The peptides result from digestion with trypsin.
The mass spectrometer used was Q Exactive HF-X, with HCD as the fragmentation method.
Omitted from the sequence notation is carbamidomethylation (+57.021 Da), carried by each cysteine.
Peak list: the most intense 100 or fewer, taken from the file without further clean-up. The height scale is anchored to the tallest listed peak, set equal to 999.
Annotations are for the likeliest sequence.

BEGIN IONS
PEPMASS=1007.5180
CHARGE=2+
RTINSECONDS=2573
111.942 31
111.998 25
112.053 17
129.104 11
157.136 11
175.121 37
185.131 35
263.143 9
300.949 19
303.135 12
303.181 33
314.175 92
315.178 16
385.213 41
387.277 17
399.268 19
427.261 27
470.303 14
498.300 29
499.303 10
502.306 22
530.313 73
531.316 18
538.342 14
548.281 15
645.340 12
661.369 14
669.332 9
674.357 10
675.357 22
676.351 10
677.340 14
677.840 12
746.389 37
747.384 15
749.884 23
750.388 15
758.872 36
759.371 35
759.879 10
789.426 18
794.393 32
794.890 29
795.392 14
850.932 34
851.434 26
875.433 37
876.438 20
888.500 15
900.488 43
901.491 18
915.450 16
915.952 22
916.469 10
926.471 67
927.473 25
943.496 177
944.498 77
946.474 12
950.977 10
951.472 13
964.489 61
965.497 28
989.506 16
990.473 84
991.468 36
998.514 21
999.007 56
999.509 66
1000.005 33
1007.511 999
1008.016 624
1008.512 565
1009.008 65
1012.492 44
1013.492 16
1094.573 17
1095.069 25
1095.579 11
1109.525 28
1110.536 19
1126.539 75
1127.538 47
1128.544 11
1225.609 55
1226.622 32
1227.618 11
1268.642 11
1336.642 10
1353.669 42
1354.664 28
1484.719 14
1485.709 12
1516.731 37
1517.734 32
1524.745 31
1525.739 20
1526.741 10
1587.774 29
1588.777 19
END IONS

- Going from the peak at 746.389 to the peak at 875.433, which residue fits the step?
  A residue mass of 129.043, that of glutamate (E), matches the observed gap of 129.044.

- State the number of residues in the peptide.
  The peptide is 18 residues long.

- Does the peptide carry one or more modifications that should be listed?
  Modifications to report: none.

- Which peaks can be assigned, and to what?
  175.12 is y_1, 303.18 is y_3, 530.31 is y_5, 645.34 is y_6, 746.39 is y_7, 875.43 is y_8, 1012.49 is y_9, 1126.54 is y_10, 1225.61 is y_11, 1353.67 is y_12, 677.34 is y_12^2+, 1516.73 is y_13, 758.87 is y_13^2+, 1587.77 is y_14, 794.39 is y_14^2+, 850.93 is y_15^2+, 915.45 is y_16^2+, 950.98 is y_17^2+, 185.13 is b_2, 314.18 is b_3, 427.26 is b_4, 498.30 is b_5, 661.37 is b_6, 789.43 is b_7, 888.50 is b_8, 1268.64 is b_11, 1484.72 is b_13, 1336.64 is y_12-17, 676.35 is b_12-18^2+, 157.14 is a_2, 399.27 is a_4, 470.30 is a_5, 998.51 is p-18^2+, 999.01 is p-17^2+, 1007.51 is p^2+, 385.21 is internal-AEIA, 315.18 is b_3 M+1, 499.30 is b_5 M+1, 531.32 is y_5 M+1, 677.84 is y_12^2+ M+1, 759.37 is y_13^2+ M+1, 759.88 is y_13^2+ M+2, 794.89 is y_14^2+ M+1, 795.39 is y_14^2+ M+2, 851.43 is y_15^2+ M+1, 876.44 is y_8 M+1, 915.95 is y_16^2+ M+1, 951.47 is y_17^2+ M+1, 999.51 is p-17^2+ M+1, 1000.01 is p-17^2+ M+2, 1008.02 is p^2+ M+1, 1008.51 is p^2+ M+2, 1009.01 is p^2+ M+3, 1013.49 is y_9 M+1, 1127.54 is y_10 M+1, 1128.54 is y_10 M+2, 1226.62 is y_11 M+1, 1227.62 is y_11 M+2, 1354.66 is y_12 M+1, 1517.73 is y_13 M+1, 1588.78 is y_14 M+1

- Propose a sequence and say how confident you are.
  1) LAEIAYQVNHETDNIGAR (high)

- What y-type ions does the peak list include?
  y1, y3, y5, y6, y7, y8, y9, y10, y11, y12, y13, y14, y15, y16 and y17.

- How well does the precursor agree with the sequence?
  The calculated m/z comes out at 1007.5031, for an error of +14.8 ppm.

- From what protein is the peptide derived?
  ATP-dependent protease ATPase subunit HslU (hslU, A0AAW9K418, Carnobacterium maltaromaticum), residues 404 to 421.